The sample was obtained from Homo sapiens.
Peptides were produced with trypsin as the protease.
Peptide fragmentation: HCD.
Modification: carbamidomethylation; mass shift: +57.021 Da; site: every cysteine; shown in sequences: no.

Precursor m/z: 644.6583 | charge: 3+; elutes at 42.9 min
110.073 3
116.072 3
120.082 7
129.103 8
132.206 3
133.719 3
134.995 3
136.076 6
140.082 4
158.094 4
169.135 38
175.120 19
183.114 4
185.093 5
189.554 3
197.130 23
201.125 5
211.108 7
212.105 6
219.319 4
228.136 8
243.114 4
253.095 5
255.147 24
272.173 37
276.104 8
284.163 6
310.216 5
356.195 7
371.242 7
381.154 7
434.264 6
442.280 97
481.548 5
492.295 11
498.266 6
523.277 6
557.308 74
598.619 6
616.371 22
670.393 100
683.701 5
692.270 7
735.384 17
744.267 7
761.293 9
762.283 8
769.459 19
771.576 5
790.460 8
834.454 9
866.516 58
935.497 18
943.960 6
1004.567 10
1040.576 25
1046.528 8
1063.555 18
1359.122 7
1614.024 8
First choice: AGM(ox)SSNQSISSPVLDAVPR (0.99)
Modified residues: oxidation on M3
Molecular formula: C79H134N24O30S
Calculated mass: 1930.9418 Da
Precursor error: +5.8 ppm
Source protein: Serine/arginine repetitive matrix protein 2 (SRRM2, Q9UQ35)
Position in protein: 1394-1412
Observed mass: 1930.953 Da
Order not fixed by the main ion series: A1-M3, S4-Q7, S8-I9
Fragment matches:
158.094: y(1)-NH3
169.135: int(PV-CO)
175.120: y(1)
183.114: int(SI-H2O)
185.093: int(SP)
197.130: int(PV)
201.125: int(SI)
212.105: b(3)-CH4SO
255.147: y(2)-NH3
272.173: y(2)
276.104: b(3)
284.163: int(SPV)
310.216: int(PVL)
371.242: y(3)
442.280: y(4)
557.308: y(5)
670.393: y(6)
692.270: b(7)
761.293: b(8)-H2O
762.283: b(8)-NH3
769.459: y(7)
866.516: y(8)
1040.576: y(10)